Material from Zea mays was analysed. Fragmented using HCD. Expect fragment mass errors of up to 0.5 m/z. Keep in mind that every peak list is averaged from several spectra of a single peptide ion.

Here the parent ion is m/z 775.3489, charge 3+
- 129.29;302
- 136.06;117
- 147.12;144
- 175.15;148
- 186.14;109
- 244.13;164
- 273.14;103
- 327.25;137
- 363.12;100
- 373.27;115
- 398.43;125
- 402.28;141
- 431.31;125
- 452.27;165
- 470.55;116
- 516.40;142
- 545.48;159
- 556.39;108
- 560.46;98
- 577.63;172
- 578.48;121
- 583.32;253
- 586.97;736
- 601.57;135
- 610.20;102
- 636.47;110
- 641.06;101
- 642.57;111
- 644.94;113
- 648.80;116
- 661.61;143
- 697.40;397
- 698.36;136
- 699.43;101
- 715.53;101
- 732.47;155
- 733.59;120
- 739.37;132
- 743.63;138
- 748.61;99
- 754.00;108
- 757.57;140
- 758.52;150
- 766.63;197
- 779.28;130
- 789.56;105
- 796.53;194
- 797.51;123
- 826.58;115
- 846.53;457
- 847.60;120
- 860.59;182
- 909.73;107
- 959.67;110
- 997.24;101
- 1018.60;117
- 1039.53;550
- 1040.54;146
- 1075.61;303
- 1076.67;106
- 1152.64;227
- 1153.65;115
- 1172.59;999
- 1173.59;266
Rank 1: HDQAMNVQDLPGGDGGATENAAR
Probability: 99%
Mods: none
Calculated mass: 2323.0247 Da
Bonds covered: 13 of 22
Fragment annotation: y1 (175.15); y4 (431.31); y5 (560.46); y7 (732.47); y8 (789.56); y9 (846.53); y11 (1018.60); y13 (1172.59); y13^2+ (586.97); b4 (452.27); b5 (583.32); b6 (697.40); b7 (796.53); b9 (1039.53); b10 (1152.64); b12-H2O^2+ (644.94); y12 or b22^2+ (1075.61); b6 isotope (698.36); b7 isotope (797.51); y9 isotope (847.60); b9 isotope (1040.54); b10 isotope (1153.65); y13 isotope (1173.59)